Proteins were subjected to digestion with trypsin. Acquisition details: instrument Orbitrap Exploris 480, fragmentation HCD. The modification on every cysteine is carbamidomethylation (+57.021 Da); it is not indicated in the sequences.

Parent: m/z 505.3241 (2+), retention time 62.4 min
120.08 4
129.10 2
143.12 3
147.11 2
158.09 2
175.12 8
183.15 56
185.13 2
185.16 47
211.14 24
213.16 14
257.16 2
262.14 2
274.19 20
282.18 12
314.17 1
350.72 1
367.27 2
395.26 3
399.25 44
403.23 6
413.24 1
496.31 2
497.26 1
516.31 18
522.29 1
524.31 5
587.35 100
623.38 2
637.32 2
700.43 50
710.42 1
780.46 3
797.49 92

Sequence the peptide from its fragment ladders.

Precursor m/z 505.3241 at 2+ works out to 1008.634 Da neutral mass.

Reading from the C-terminal end, the y series starts at water plus a proton (19.018):
y1 175.12: +156.10 = R
y2 274.19: +99.07 = V
y3 403.23: +129.04 = E
y4 516.31: +113.08 = L/I
y5 587.35: +71.04 = A
y6 700.43: +113.08 = L/I
y7 797.49: +97.06 = P
Subtract the last y ion from the whole peptide (MH+): 212.15 = a gap consistent with L/I + V

Combined: <gap 212.15>PLALEVR. These steps give only the mass of each gap. I and L are not distinguished.

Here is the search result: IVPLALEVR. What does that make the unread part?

IV weighs 212.152, for the gap of 212.15.
The whole peptide comes to 1008.633 Da, against 1008.634 measured.

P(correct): 0.99
What each peak is:
m/z 587.35: y5
m/z 797.49: y7
m/z 183.15: int(PL-CO)
m/z 700.43: y6
m/z 185.16: a2
m/z 399.25: y7++
m/z 211.14: int(PL)
m/z 274.19: y2
m/z 516.31: y4
m/z 213.16: b2
m/z 282.18: int(PLA)
m/z 175.12: y1
m/z 403.23: y3
m/z 524.31: int(PLALE)
m/z 780.46: y7-NH3
m/z 395.26: int(PLAL)
m/z 257.16: y2-NH3
m/z 185.13: int(LA)
m/z 158.09: y1-NH3
m/z 623.38: int(PLALEV)
m/z 314.17: int(ALE)
m/z 413.24: int(ALEV)
m/z 350.72: y6++